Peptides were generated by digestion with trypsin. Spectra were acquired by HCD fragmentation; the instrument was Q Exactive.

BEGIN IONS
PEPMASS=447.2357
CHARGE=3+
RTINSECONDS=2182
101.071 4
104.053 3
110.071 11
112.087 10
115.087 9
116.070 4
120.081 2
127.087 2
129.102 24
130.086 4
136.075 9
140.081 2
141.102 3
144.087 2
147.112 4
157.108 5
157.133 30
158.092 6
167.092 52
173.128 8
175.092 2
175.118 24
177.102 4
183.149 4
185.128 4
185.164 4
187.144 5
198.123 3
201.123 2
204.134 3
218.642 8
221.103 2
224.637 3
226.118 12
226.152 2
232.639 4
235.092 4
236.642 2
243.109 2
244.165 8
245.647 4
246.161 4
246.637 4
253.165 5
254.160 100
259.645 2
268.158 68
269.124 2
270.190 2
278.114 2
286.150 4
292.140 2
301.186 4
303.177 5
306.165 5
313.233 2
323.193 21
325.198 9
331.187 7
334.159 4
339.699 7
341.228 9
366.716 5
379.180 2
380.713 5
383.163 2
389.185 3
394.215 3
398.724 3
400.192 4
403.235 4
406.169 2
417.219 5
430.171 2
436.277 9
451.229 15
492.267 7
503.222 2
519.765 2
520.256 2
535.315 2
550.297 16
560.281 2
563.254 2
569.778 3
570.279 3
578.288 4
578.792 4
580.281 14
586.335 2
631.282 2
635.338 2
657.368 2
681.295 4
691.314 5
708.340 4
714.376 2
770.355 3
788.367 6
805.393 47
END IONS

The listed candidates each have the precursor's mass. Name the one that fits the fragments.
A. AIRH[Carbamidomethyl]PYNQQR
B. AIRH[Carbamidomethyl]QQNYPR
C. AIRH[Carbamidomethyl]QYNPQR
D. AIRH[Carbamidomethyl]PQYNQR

AIRH[Carbamidomethyl]PQYNQR, option D.

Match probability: 0.90
What each peak is:
m/z 101.071: imm(Q)
m/z 110.071: imm(H)
m/z 112.087: imm(R-NH3)
m/z 136.075: imm(Y)
m/z 157.108: y1-H2O
m/z 157.133: a2
m/z 158.092: y1-NH3
m/z 175.118: y1
m/z 185.128: b2
m/z 259.645: b4-NH3^2
m/z 268.158: b4^2
m/z 286.150: y2-NH3
m/z 303.177: y2
m/z 313.233: a3
m/z 341.228: b3
m/z 380.713: b6^2
m/z 400.192: y3-NH3
m/z 406.169: int QYN
m/z 417.219: y3
m/z 503.222: int PQYN
m/z 563.254: y4-NH3
m/z 569.778: y8-NH3^2
m/z 570.279: y8-NH3^2 13C
m/z 578.288: y8^2
m/z 578.792: y8^2 13C
m/z 580.281: y4
m/z 631.282: int PQYNQ
m/z 691.314: y5-NH3
m/z 708.340: y5
m/z 788.367: y6-NH3
m/z 805.393: y6